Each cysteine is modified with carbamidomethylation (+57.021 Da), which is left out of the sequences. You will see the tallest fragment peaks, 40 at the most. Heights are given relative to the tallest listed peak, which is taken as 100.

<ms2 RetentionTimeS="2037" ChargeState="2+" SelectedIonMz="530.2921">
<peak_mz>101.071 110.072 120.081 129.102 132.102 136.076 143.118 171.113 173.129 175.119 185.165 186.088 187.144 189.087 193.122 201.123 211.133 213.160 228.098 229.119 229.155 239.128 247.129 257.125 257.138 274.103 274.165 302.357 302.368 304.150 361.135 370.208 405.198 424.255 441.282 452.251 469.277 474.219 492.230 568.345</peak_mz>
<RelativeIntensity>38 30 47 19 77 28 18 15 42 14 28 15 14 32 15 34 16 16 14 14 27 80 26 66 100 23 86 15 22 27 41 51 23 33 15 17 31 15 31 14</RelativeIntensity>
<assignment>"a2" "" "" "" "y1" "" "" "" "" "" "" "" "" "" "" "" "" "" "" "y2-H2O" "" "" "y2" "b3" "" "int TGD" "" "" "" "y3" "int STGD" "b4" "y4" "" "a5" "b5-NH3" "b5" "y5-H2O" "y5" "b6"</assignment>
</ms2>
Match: AGQLVVSTGDL
Confidence: probable, 90%
Error: +8.4 ppm
Intensity explained: 40%
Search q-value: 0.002
Observed mass: 1058.570 Da
Termini: one end was not made by the enzyme

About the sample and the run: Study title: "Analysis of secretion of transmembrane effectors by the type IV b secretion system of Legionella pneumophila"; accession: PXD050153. Source species: Legionella pneumophila. The study asks how transmembrane-domain effectors of Legionella pneumophila are secreted by the type IVb (Dot/Icm) secretion system. Bacterial crude membranes were separated on a sucrose density gradient into 12 fractions, and fractions were analysed by in-gel digestion and LC-MS/MS to profile effector localisation. Some inner membrane samples were urea-extracted before analysis. Protease used: trypsin. Setup: Q Exactive, HCD.